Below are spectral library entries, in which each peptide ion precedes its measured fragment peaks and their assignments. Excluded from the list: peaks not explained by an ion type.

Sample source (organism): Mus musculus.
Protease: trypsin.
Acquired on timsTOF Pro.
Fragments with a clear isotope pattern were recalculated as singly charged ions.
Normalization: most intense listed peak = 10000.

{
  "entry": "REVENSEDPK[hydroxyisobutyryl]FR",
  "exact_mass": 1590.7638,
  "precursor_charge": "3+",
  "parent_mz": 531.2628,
  "data": [[633.372,10000,"y4"],[748.400,9058,"y5"],[628.306,3467,"b5"],[715.337,3176,"b6"],[1591.778,2705,"p"],[942.387,2151,"b8-NH3"],[844.377,1959,"b7"],[959.404,1940,"b8"],[514.266,1346,"b4"],[697.328,1123,"b6-H2O"],[385.222,999,"b3"],[317.187,951,"y4++"],[964.475,887,"y7"],[480.204,698,"b8++"],[322.187,617,"y2"],[859.439,506,"y6-H2O"],[536.325,482,"y3"],[471.199,400,"b8-H2O++"],[374.703,346,"y5++"],[358.171,298,"b6++"],[349.164,241,"b6-H2O++"],[730.387,220,"y5-H2O"],[413.691,191,"b7-H2O++"],[312.189,168,"int(PK[hydroxyisobutyryl])"],[626.797,163,"b10-H2O++"]]
}
Confidence: 90%

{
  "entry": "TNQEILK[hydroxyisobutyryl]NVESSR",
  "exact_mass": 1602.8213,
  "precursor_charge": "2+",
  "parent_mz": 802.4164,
  "data": [[1603.822,10000,"p"],[1018.555,1094,"y8"],[905.469,627,"y7"],[1131.636,549,"y9"],[586.282,443,"b5"],[699.362,408,"b6"],[913.486,284,"b7"],[473.202,279,"b4"],[1260.680,266,"y10"],[1370.721,243,"y11-H2O"],[478.224,179,"y4"],[568.264,160,"b5-H2O"],[682.338,143,"b6-NH3"],[896.479,132,"b7-NH3"],[1238.624,132,"b10-NH3"],[1126.601,129,"b9"],[566.317,120,"y9++"]]
}
Confidence: 90%

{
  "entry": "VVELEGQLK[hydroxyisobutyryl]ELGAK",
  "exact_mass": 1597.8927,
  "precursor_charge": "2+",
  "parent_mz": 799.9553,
  "data": [[1598.899,10000,"p"],[1029.596,4585,"y9"],[1400.763,2734,"y12"],[731.431,2035,"y6"],[570.315,1663,"b5"],[1271.729,1350,"y11"],[1158.640,1219,"y10"],[755.389,1140,"b7"],[517.296,1127,"y5"],[790.945,864,"p-H2O++"],[844.517,710,"y7"],[441.271,665,"b4"],[542.321,620,"a5"],[579.822,467,"y10++"],[972.577,448,"y8"],[1012.573,421,"y9-NH3"],[328.187,393,"b3"],[1141.613,225,"y10-NH3"],[499.286,197,"y5-H2O"],[471.244,187,"int(VELE)"]]
}
Confidence: 90%

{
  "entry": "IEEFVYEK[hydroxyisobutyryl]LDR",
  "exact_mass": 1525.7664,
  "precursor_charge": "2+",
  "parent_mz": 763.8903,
  "data": [[909.469,10000,"y6"],[746.405,3204,"y5"],[519.245,2647,"b4"],[1008.536,2494,"y7"],[618.315,2235,"b5"],[617.364,1862,"y4"],[372.180,1725,"b3"],[1284.648,1649,"y9"],[1155.614,1405,"y8"],[1413.705,1220,"y10"],[781.377,977,"b6"],[754.884,806,"p-H2O++"],[403.232,584,"y3"],[491.252,491,"a4"],[590.319,457,"a5"],[243.137,359,"b2"],[376.190,355,"int(EFV)"],[290.146,344,"y2"],[634.313,249,"y9-NH3++"]]
}
Confidence: 90%

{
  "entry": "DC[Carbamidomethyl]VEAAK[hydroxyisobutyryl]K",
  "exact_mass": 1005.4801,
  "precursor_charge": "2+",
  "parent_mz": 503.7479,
  "data": [[1006.486,10000,"p"],[632.360,6890,"y5"],[731.429,5840,"y6"],[276.065,1055,"b2"],[614.352,741,"y5-H2O"],[713.425,336,"y6-H2O"],[486.255,313,"int(EAAK[hydroxyisobutyryl])"],[860.381,245,"b7"],[248.069,143,"a2"],[575.207,137,"b5"],[361.245,129,"y2"],[557.196,129,"b5-H2O"]]
}
Confidence: 85%

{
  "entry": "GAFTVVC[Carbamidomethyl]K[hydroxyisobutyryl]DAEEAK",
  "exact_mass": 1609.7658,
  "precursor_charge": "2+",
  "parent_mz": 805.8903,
  "data": [[1135.532,10000,"b10"],[1036.459,7207,"y8"],[476.250,3179,"b5"],[458.238,3132,"b5-H2O"],[359.171,1592,"b4-H2O"],[575.321,1429,"b6"],[876.430,1328,"y7"],[1335.649,1254,"y11"],[796.888,1177,"p-H2O++"],[797.373,829,"p-NH3++"],[662.300,803,"y6"],[377.184,745,"b4"],[557.310,651,"b6-H2O"],[1234.606,594,"y10"],[448.254,535,"a5"],[659.321,363,"y11-H2O++"],[547.268,334,"y5"],[349.186,278,"a4"],[1393.634,241,"b12"],[1264.585,236,"b11"]]
}
Confidence: 90%